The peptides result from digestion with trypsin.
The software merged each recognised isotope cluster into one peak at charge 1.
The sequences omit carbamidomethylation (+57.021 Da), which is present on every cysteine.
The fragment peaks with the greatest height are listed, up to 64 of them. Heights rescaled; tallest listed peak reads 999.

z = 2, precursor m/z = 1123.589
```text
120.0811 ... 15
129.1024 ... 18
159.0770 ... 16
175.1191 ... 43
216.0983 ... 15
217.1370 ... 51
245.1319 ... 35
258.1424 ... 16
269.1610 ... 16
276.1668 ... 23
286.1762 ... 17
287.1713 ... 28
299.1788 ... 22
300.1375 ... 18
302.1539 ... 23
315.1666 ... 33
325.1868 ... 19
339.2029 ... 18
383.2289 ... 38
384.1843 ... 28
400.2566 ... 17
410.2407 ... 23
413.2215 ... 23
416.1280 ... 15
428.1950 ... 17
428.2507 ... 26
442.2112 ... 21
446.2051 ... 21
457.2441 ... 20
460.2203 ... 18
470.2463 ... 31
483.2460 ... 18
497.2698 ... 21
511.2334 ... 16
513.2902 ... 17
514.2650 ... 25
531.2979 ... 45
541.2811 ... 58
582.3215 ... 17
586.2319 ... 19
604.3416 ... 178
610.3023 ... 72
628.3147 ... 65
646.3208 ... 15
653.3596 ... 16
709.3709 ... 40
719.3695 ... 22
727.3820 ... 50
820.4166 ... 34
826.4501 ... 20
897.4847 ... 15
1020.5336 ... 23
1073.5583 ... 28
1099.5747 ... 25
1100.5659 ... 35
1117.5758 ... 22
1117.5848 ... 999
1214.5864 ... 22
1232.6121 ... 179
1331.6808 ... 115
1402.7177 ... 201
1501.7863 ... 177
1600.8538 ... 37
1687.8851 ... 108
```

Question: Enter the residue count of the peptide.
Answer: It has 22 residues.

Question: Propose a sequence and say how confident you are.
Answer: MLGTGVSVVAVDPSLTDTNITR
How sure: 99%

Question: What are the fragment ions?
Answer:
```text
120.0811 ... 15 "unassigned"
129.1024 ... 18 "unassigned"
159.0770 ... 16 "int GT"
175.1191 ... 43 "y1+"
216.0983 ... 15 "int TN"
217.1370 ... 51 "a2+"
245.1319 ... 35 "b2+"
258.1424 ... 16 "int TGV"
269.1610 ... 16 "unassigned"
276.1668 ... 23 "y2+"
286.1762 ... 17 "int VSV"
287.1713 ... 28 "unassigned"
299.1788 ... 22 "unassigned"
300.1375 ... 18 "unassigned"
302.1539 ... 23 "b3+"
315.1666 ... 33 "int GTGV"
325.1868 ... 19 "unassigned"
339.2029 ... 18 "unassigned"
383.2289 ... 38 "unassigned"
384.1843 ... 28 "unassigned"
400.2566 ... 17 "unassigned"
410.2407 ... 23 "unassigned"
413.2215 ... 23 "unassigned"
416.1280 ... 15 "unassigned"
428.1950 ... 17 "unassigned"
428.2507 ... 26 "unassigned"
442.2112 ... 21 "b5-H2O+"
446.2051 ... 21 "unassigned"
457.2441 ... 20 "unassigned"
460.2203 ... 18 "b5+"
470.2463 ... 31 "unassigned"
483.2460 ... 18 "unassigned"
497.2698 ... 21 "unassigned"
511.2334 ... 16 "unassigned"
513.2902 ... 17 "unassigned"
514.2650 ... 25 "unassigned"
531.2979 ... 45 "unassigned"
541.2811 ... 58 "b6-H2O+"
582.3215 ... 17 "unassigned"
586.2319 ... 19 "unassigned"
604.3416 ... 178 "y5+"
610.3023 ... 72 "unassigned"
628.3147 ... 65 "b7-H2O+"
646.3208 ... 15 "b7+"
653.3596 ... 16 "unassigned"
709.3709 ... 40 "unassigned"
719.3695 ... 22 "y6+"
727.3820 ... 50 "b8-H2O+"
820.4166 ... 34 "y7+"
826.4501 ... 20 "b9-H2O+"
897.4847 ... 15 "b10-H2O+"
1020.5336 ... 23 "y9+"
1073.5583 ... 28 "unassigned"
1099.5747 ... 25 "y10-H2O+"
1100.5659 ... 35 "y10-NH3+"
1117.5758 ... 22 "unassigned"
1117.5848 ... 999 "y10+"
1214.5864 ... 22 "unassigned"
1232.6121 ... 179 "y11+"
1331.6808 ... 115 "y12+"
1402.7177 ... 201 "y13+"
1501.7863 ... 177 "y14+"
1600.8538 ... 37 "y15+"
1687.8851 ... 108 "y16+"
```

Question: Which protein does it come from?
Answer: Retinol dehydrogenase 13-like (LOC118275700, A0A2H1V0I4, Spodoptera frugiperda), residues 220 to 241.

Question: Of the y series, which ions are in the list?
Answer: y1, y2, y5, y6, y7, y9, y10, y11, y12, y13, y14, y15 and y16.